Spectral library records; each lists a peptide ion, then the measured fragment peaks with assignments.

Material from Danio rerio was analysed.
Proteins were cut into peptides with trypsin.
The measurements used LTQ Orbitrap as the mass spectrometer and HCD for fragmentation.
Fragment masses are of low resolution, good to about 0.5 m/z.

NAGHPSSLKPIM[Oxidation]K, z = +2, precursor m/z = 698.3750
BEGIN PEAKS
1017.58,0.268 (y9+i)
1016.50,0.965 (y9)
998.76,0.124
953.50,0.216
952.50,0.347
919.61,0.125 (y8)
889.44,0.136
870.47,0.088
847.31,0.092
830.00,0.088
789.71,0.130
746.58,0.101
745.76,0.095
737.40,0.087
703.90,0.108
689.80,0.521 (prec-H2O(2+))
680.54,0.294
666.44,1.000
634.37,0.196 (b7-NH3)
593.63,0.150
582.66,0.168
577.38,0.149 (y10(2+))
568.53,0.143 (y10-H2O(2+))
505.24,0.116 (y4+i)
504.33,0.391 (y4)
471.92,0.120
440.30,0.193
380.20,0.626 (b4)
369.19,0.139
363.01,0.121
352.27,0.284 (a4)
295.22,0.125
294.19,0.220 (y2)
221.04,0.201
195.06,0.087
186.19,0.114 (b2)
175.30,0.086
167.05,0.111
157.17,0.144
129.11,0.131 (y1-H2O)
END PEAKS
Confidence in the match: 99%

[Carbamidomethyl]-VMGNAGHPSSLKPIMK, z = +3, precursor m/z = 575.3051
BEGIN PEAKS
1080.54,0.055
1001.50,0.150 (y9+i)
1000.52,0.326 (y9)
936.29,0.163
935.32,0.441
908.37,0.113 (b9)
878.20,0.060
790.54,0.096
784.54,0.606 (y15(2+))
765.12,0.253
719.80,0.111
719.03,1.000 (y14(2+))
710.05,0.111 (y14-H2O(2+))
694.95,0.048
694.08,0.099
690.53,0.106 (y13(2+))
633.28,0.050 (y12(2+))
616.38,0.067 (y5)
569.35,0.126
568.21,0.087
557.38,0.091
540.10,0.077
500.94,0.122 (y9(2+))
488.21,0.167 (y4)
437.16,0.183
409.15,0.074
397.40,0.049
345.12,0.048 (b3)
278.22,0.080 (y2)
272.08,0.142
260.13,0.158 (a2 or y2-H2O)
242.13,0.060
215.11,0.191
212.17,0.392
188.06,0.052
187.19,0.381
175.08,0.061
147.09,0.050 (y1)
130.05,0.070
129.07,0.765 (a1 or y1-H2O)
END PEAKS
Confidence in the match: 85%